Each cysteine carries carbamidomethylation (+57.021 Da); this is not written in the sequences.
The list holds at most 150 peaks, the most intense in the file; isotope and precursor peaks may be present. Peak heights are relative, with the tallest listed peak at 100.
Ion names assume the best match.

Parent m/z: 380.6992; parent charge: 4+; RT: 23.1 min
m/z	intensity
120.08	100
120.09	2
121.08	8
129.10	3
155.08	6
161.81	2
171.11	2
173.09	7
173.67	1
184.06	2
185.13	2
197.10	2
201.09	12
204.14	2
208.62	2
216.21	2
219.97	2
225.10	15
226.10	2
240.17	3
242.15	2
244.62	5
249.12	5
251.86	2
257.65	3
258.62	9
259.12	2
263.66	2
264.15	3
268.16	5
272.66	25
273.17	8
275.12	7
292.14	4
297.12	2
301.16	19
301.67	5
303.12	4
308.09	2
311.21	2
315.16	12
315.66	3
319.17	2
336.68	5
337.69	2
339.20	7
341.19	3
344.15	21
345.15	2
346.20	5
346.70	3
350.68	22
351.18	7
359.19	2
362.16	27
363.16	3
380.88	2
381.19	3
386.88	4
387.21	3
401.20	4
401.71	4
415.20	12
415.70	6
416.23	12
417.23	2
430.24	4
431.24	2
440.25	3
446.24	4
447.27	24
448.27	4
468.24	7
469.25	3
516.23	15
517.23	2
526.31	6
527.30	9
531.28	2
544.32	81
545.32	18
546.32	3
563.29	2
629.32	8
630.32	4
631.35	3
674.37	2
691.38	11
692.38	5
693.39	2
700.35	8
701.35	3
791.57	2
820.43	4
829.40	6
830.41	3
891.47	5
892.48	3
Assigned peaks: [(204.14, "y2 +GK"), (447.27, "y4 +SR"), (544.32, "y5 +P"), (272.66, "y5^2"), (691.38, "y6 +F"), (346.20, "y6^2"), (820.43, "y7 +E"), (891.47, "y8 +A"), (446.24, "y8^2"), (386.88, "y11^3 +PGI"), (225.10, "b2 +SH"), (362.16, "b3 +H"), (516.23, "b5 +PG"), (258.62, "b5^2"), (629.32, "b6 +I"), (315.16, "b6^2"), (700.35, "b7 +A"), (350.68, "b7^2"), (829.40, "b8 +E"), (415.20, "b8^2"), (129.10, "y1-18"), (430.24, "y4-17"), (526.31, "y5-18"), (527.30, "y5-17"), (263.66, "y5-18^2"), (264.15, "y5-17^2"), (674.37, "y6-17"), (401.71, "y7-18^2"), (344.15, "b3-18"), (197.10, "a2"), (155.08, "int PG"), (171.11, "int GI"), (173.09, "int AE-28"), (185.13, "int IA"), (201.09, "int AE"), (242.15, "int GIA"), (268.16, "int PGI"), (275.12, "int HH"), (292.14, "int HPG"), (301.16, "int SRG"), (339.20, "int PGIA"), (341.19, "int PSR"), (468.24, "int PGIAE"), (120.08, "imm. F"), (121.08, "imm. F+i"), (226.10, "b2+i"), (259.12, "b5^2+i"), (273.17, "y5^2+i"), (315.66, "b6^2+i"), (345.15, "b3-18+i"), (346.70, "y6^2+i"), (351.18, "b7^2+i"), (387.21, "y11^3+i"), (415.70, "b8^2+i"), (431.24, "y4-17+i"), (448.27, "y4+i"), (469.25, "int PGIAE+i"), (517.23, "b5+i"), (545.32, "y5+i"), (630.32, "b6+i"), (692.38, "y6+i"), (693.39, "y6+2i"), (701.35, "b7+i"), (892.48, "y8+i")]
Candidate peptides:
1. SHHPGIAEFPSRGK: 99%
Monoisotopic mass: 1518.7692 Da; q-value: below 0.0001; Organism: Homo sapiens; Neutral mass: 1518.768 Da; Termini: one end was not made by the enzyme

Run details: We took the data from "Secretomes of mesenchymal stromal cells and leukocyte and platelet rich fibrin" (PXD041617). The sample was taken from Homo sapiens. Recorded for this sample: material: L-PRF conditioned medium; extract: conditioned medium, 3 kDa ultrafiltration. Proteins were proteolysed with trypsin. Mass spectrometer: LTQ Orbitrap Elite. Fragmentation method: HCD.